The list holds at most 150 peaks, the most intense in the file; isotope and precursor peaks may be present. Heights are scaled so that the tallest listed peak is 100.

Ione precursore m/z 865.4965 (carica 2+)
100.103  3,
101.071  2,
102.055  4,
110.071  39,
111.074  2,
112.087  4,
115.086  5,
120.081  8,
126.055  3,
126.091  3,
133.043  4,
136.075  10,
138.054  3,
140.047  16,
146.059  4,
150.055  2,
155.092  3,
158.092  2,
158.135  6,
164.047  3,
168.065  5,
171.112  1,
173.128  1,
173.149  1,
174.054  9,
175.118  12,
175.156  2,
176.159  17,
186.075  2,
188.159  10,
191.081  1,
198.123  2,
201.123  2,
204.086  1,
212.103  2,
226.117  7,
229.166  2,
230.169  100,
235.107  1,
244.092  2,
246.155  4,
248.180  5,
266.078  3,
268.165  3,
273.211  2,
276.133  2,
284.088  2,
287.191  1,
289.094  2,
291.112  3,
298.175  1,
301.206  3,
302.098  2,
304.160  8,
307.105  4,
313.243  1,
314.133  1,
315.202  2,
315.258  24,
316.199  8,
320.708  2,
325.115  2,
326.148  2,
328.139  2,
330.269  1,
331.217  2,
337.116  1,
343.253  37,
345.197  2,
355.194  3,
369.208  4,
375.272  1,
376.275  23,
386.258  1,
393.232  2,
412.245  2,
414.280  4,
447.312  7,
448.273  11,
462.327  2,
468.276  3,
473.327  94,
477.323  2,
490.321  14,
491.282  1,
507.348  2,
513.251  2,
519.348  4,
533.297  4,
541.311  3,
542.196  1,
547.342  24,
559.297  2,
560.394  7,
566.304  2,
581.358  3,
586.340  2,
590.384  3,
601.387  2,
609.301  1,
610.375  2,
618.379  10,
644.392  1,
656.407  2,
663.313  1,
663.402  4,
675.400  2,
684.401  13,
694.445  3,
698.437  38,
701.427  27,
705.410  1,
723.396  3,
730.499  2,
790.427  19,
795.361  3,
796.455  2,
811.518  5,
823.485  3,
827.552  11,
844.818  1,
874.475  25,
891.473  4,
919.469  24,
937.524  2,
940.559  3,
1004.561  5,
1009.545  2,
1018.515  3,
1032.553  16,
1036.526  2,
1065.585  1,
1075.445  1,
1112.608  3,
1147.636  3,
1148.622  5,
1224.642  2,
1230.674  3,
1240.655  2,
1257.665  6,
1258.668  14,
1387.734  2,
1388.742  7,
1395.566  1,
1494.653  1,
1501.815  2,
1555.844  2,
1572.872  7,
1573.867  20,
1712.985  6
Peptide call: [TMT6plex]-IFQGDELPQPK[TMT6plex] (99%)
Modifications: a TMT 6/10/11-plex tag on the N-terminus and a TMT 6/10/11-plex tag on K11
Formula: C74[13C]8H130N16[15N]2O22
Error: -1.8 ppm
Bonds covered: 10 of 10
Precursor neutral mass: 1728.978 Da
Order taken from the database: none
Ions assigned: whole tag at 230.169, y2 at 473.327, y4 at 698.437, b1 at 343.253, b6 at 919.469, a1 at 315.258, y1 at 376.275, b5 at 790.427, b7 at 1032.553, b2 at 490.321, b3 at 618.379, F immonium at 120.081, b9 at 1257.665, a7 at 1004.561, y5 at 811.518, a6 at 891.473, E immonium at 102.055, y6 at 940.559, a3 at 590.384, y8 at 1112.608, GDE internal at 302.098, y10 at 1387.734, b4 at 675.400, a2 at 462.327, GDE-H2O internal at 284.088, y3 at 601.387, Q immonium at 101.071

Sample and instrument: Species: Nematostella vectensis. Experimental condition: material: decellularized mesoglea (extracellular matrix). The digest was prepared with trypsin. What were the spectra measured on? Q Exactive.